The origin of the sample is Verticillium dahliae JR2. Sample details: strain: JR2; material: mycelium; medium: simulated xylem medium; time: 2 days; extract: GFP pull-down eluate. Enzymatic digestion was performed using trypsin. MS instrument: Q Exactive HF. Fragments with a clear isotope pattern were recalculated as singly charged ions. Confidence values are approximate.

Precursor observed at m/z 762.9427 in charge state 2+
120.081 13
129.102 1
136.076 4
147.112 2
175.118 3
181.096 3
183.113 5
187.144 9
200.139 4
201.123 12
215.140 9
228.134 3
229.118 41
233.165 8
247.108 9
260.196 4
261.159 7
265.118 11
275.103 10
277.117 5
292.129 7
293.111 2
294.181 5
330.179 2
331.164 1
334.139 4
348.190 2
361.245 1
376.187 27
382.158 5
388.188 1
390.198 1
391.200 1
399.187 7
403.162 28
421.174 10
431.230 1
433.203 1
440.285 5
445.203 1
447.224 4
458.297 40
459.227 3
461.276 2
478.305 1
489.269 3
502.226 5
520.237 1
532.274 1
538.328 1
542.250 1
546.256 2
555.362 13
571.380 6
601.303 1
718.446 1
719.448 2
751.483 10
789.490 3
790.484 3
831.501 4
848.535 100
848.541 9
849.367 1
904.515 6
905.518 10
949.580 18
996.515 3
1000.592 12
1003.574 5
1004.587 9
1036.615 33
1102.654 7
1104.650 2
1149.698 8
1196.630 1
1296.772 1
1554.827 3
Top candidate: VEFLSTPPVPGLLR (almost certain)
Modified residues: none; Chemical formula: C72H117N17O19; Calculated monoisotopic mass: 1523.8712 Da; Mass error: -0.2 ppm; Cleavages seen: 8 of 13; From protein: L-arabinitol 4-dehydrogenase (BJF96_g678, A0A2J8CNI0); Protein positions: 138-151
Peaks accounted for:
120.08,imm F
175.12,y1
201.12,a2
229.12,b2
233.17,FL-28 internal
261.16,FL internal
277.12,EF internal
294.18,PPV internal
348.19,a3
376.19,b3
461.28,a4
489.27,b4
555.36,y5
751.48,y7
831.50,y8-17
848.54,y8
949.58,y9
1036.62,y10
1149.70,y11
1296.77,y12